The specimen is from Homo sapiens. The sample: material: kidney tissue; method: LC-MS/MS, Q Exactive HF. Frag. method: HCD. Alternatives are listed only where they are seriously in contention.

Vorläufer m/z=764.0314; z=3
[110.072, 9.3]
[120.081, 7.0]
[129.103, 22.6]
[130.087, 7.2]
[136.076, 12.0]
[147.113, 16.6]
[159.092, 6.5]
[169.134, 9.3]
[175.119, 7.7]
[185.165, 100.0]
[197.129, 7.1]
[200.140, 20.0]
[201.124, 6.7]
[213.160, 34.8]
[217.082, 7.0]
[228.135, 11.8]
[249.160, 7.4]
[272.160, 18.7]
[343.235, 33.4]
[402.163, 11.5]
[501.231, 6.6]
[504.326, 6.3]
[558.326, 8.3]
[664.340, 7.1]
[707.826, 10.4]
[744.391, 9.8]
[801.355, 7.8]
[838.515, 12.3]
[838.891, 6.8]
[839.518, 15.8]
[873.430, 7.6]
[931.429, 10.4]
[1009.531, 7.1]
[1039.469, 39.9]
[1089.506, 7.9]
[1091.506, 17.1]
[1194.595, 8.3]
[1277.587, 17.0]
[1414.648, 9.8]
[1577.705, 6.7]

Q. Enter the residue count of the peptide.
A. It contains 20 residues.

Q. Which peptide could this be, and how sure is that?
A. LVTDNAVYHWSMEGESQPVK, 99%

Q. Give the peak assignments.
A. 110.072 imm. H | 129.103 y1-H2O | 130.087 y1-NH3 | 136.076 imm. Y | 147.113 y1 | 159.092 imm. W | 169.134 int(PV-CO) | 185.165 a2 | 197.129 int(PV) | 201.124 int(VT) | 213.160 b2 | 217.082 int(TD) | 343.235 y3 | 402.163 int(TDNA) | 558.326 y5 | 707.826 y12²⁺ | 744.391 y7 | 838.891 y14²⁺ | 873.430 y8 | 931.429 y16²⁺ | 1039.469 y18²⁺ | 1091.506 y10 | 1277.587 y11 | 1414.648 y12 | 1577.705 y13

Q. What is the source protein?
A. Clathrin heavy chain 1 (CLTC, Q00610), residues 121 to 140.

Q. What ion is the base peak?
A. The peak at m/z 185.165 is assigned to a2, which represents the first 2 residues (LV), charge 1+, minus CO.

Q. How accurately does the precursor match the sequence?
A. The calculated m/z equals 764.0318; accordingly, the error equals -0.5 ppm.

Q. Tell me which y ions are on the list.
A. y1, y3, y5, y7, y8, y10, y11, y12, y13, y14, y16 and y18.